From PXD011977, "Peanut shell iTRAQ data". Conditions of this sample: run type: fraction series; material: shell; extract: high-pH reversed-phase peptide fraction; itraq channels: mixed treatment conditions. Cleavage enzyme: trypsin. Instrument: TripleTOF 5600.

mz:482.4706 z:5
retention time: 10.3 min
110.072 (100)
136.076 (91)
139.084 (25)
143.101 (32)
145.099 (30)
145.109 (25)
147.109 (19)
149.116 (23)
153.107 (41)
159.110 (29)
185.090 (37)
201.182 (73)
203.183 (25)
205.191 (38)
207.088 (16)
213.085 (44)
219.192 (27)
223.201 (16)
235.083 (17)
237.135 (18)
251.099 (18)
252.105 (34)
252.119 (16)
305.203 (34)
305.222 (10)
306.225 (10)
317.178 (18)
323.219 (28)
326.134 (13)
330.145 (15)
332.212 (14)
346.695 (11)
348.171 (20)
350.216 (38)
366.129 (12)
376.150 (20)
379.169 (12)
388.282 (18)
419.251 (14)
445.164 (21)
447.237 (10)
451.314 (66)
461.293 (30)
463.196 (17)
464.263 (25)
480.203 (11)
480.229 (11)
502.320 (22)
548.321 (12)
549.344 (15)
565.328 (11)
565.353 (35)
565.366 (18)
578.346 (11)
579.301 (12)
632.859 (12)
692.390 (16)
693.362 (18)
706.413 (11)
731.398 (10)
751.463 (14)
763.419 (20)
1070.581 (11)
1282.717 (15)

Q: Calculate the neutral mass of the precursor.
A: Subtract 1.00728 from the m/z and multiply the result by 5: 2407.317 Da.

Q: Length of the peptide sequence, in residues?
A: Number of residues: 16.

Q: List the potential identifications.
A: LVHNIDASK(+304.21)PDYSVNK(+304.21), secure, 99%

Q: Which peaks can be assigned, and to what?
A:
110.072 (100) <imm H>
136.076 (91) <imm Y>
139.084 (25) <?>
143.101 (32) <?>
145.099 (30) <?>
145.109 (25) <?>
147.109 (19) <?>
149.116 (23) <?>
153.107 (41) <?>
159.110 (29) <?>
185.090 (37) <?>
201.182 (73) <?>
203.183 (25) <?>
205.191 (38) <?>
207.088 (16) <?>
213.085 (44) <?>
219.192 (27) <?>
223.201 (16) <?>
235.083 (17) <?>
237.135 (18) <?>
251.099 (18) <?>
252.105 (34) <?>
252.119 (16) <?>
305.203 (34) <?>
305.222 (10) <?>
306.225 (10) <?>
317.178 (18) <?>
323.219 (28) <?>
326.134 (13) <?>
330.145 (15) <?>
332.212 (14) <b3-H2O+>
346.695 (11) <b6++>
348.171 (20) <?>
350.216 (38) <b3+>
366.129 (12) <DYS internal>
376.150 (20) <PDY internal>
379.169 (12) <?>
388.282 (18) <?>
419.251 (14) <?>
445.164 (21) <?>
447.237 (10) <b4-NH3+>
451.314 (66) <y1+>
461.293 (30) <?>
463.196 (17) <?>
464.263 (25) <b4+>
480.203 (11) <?>
480.229 (11) <?>
502.320 (22) <?>
548.321 (12) <?>
549.344 (15) <?>
565.328 (11) <?>
565.353 (35) <?>
565.366 (18) <y2+>
578.346 (11) <?>
579.301 (12) <?>
632.859 (12) <b9-H2O++>
692.390 (16) <?>
693.362 (18) <?>
706.413 (11) <?>
731.398 (10) <?>
751.463 (14) <y4+>
763.419 (20) <b7+>
1070.581 (11) <?>
1282.717 (15) <b9+>

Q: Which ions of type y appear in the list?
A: y1, y2 and y4.

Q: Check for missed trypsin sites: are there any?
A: Missed sites: 0.

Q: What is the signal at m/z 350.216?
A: m/z 350.216 is assigned as b3+, that is, the first 3 residues (LVH), charge 1+.

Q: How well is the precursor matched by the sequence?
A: Calc. m/z 482.4737, error -6.4 ppm.